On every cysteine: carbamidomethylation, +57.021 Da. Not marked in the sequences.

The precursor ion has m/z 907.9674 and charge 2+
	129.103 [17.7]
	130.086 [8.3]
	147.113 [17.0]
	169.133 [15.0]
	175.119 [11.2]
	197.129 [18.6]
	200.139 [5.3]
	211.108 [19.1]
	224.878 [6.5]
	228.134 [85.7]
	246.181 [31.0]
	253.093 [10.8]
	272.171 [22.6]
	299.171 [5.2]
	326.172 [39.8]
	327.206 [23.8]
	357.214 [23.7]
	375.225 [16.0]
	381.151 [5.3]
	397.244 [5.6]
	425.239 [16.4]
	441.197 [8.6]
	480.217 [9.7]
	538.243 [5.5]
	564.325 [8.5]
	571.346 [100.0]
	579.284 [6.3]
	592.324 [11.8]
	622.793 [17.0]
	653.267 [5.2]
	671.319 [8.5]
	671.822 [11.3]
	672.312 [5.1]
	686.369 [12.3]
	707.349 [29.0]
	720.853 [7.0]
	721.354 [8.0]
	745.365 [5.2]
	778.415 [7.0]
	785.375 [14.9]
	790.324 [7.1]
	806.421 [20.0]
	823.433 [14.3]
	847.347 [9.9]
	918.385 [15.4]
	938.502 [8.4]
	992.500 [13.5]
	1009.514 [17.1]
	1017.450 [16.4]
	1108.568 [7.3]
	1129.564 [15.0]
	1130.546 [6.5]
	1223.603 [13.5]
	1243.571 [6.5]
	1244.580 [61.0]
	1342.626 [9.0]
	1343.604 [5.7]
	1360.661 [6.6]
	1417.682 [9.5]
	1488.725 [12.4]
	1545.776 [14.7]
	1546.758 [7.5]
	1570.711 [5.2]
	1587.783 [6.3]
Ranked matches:
#1 VQVAGHDVWHDPVEVK	99%
Mods: none
Molecular formula: C82H123N23O24
Calculated mass: 1813.9111 Da
Error: +5.0 ppm
Bonds covered: 14 of 15
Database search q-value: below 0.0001
Measured neutral mass: 1813.920 Da
Order not shown by the fragments: V1-Q2
Marked peaks: 571.346 y5; 228.134 b2; 1244.580 b11; 326.172 int(PVE); 246.181 y2; 707.349 b7; 327.206 b3; 357.214 y3-H2O; 806.421 b8; 211.108 b2-NH3; 197.129 int(PV); 129.103 y1-H2O; 1009.514 y8; 147.113 y1; 622.793 b11++; 425.239 int(PVEV); 375.225 y3; 169.133 int(PV-CO); 1129.564 b10; 785.375 b14++; 823.433 y7; 1223.603 y10; 992.500 b9; 1488.725 y13; 686.369 y6; 592.324 b6; 671.822 y11-H2O++; 253.093 int(HD); 1417.682 y12; 441.197 int(DPVE); 564.325 a6; 671.319 b12++; 130.086 y1-NH3; 721.354 b13++ 13C; 1108.568 y9; 720.853 b13++; 1360.661 y11; 1587.783 y14; 538.243 int(HDVW); 200.139 a2; 381.151 int(AGHD); 299.171 int(QVA); 672.312 y11-NH3++

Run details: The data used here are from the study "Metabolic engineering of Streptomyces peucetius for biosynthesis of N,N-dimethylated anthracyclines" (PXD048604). organism=Streptomyces peucetius subsp. caesius. The peptides result from digestion with trypsin. Instrument: Q Exactive HF; fragmentation: HCD.